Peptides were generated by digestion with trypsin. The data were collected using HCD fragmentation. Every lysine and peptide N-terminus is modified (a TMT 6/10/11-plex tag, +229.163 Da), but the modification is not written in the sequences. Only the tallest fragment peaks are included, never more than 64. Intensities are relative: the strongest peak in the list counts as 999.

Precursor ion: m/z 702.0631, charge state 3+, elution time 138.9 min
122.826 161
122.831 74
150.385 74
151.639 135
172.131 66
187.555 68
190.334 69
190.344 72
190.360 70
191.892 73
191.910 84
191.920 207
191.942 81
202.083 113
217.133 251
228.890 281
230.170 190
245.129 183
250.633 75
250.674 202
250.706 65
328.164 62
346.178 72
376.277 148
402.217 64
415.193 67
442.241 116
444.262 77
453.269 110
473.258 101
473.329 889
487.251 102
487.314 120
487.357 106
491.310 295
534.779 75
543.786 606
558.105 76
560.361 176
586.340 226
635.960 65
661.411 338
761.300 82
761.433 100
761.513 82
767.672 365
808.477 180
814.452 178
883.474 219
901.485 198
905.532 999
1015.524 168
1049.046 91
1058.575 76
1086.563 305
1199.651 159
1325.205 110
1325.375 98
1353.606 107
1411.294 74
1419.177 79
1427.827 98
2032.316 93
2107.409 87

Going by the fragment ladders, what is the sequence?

The 3+ precursor ion, m/z 702.0631, has neutral mass 2103.167 Da.

y ladder, read from the C-terminal end, beginning with water plus a proton (19.018):
y1 376.277: +357.259 = K(+229.16)
y2 473.329: +97.052 = P
y3 560.361: +87.032 = S
y4 661.411: +101.050 = T
y5 808.477: +147.066 = F
y6 905.532: +97.055 = P
Delta (MH+ - last y): 1198.64 = a gap of unknown composition

The b ladder begins at 1.007 (a proton) and is read from the N-terminus:
b2 402.217: +401.210 = a mass that would fit D + G, after taking off the terminal +229.16
b3 473.258: +71.041 = A
b4 586.340: +113.082 = L/I
b6 814.452: +228.112 = a mass that would fit D + L/I, or E + V, or M + P
b7 901.485: +87.033 = S
b8 1015.524: +114.039 = N
b9 1086.563: +71.039 = A
b10 1199.651: +113.088 = L/I

The steps fix {401.210}AL{228.112}SNALPFTSPK, where a mass stands for residues that they leave open. Leu and Ile weigh the same, so both are written L.

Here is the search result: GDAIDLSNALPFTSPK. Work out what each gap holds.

Gap 401.210 -> [TMT6plex]-GD (401.211)
Gap 228.112 -> DL (228.111)
Total: 2103.162 Da calculated, 2103.167 Da from the precursor.

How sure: high, 99%
Peak annotations: y6 (905.532), y2 (473.329), y4 (661.411), b9 (1086.563), int. PF-CO (217.133), b4 (586.340), b7-H2O (883.474), b7 (901.485), intact tag (230.170), int. PF (245.129), y5 (808.477), b6 (814.452), y3 (560.361), b8 (1015.524), b10 (1199.651), y1 (376.277), int. SN (202.083), y6²⁺ (453.269), b3 (473.258), y6-H2O²⁺ (444.262), a9 (1058.575), int. PFT (346.178), b2 (402.217), int. PFT-H2O (328.164)